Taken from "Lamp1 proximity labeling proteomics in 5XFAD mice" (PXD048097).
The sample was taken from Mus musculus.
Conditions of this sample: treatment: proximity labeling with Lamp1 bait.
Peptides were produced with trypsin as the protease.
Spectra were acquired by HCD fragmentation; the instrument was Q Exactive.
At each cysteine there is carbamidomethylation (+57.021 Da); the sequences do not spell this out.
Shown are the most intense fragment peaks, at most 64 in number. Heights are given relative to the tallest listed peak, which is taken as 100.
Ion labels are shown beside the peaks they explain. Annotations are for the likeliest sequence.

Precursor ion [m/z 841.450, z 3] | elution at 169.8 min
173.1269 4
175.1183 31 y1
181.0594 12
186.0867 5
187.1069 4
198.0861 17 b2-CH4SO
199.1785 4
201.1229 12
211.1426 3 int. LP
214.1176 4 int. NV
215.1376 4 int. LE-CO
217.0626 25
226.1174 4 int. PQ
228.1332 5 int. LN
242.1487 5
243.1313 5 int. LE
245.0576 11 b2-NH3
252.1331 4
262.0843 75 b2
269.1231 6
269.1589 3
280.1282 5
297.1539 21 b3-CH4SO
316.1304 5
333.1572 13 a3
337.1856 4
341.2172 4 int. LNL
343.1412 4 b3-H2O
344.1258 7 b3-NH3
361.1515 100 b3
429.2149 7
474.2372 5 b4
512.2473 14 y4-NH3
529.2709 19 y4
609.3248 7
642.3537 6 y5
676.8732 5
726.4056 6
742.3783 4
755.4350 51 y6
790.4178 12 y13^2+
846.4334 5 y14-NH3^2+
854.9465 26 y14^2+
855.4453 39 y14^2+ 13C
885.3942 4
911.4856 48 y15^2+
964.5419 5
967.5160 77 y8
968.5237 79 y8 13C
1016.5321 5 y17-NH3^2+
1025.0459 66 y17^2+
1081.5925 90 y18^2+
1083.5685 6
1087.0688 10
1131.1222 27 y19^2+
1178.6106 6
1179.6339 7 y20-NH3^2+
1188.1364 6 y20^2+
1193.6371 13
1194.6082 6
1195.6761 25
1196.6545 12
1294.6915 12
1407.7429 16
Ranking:
* M[Oxidation]NVLNLLEEVLRDPDLLPQER (prob. 0.99)
Mods: oxidation on M1
Elemental formula: C109H184N30O36S
Calculated mass: 2521.3210 Da
Explained intensity: 79%
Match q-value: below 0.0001
From protein: Ras-specific guanine nucleotide-releasing factor 2 (Rasgrf2, P70392)
Location: 893-913
Organism: Mus musculus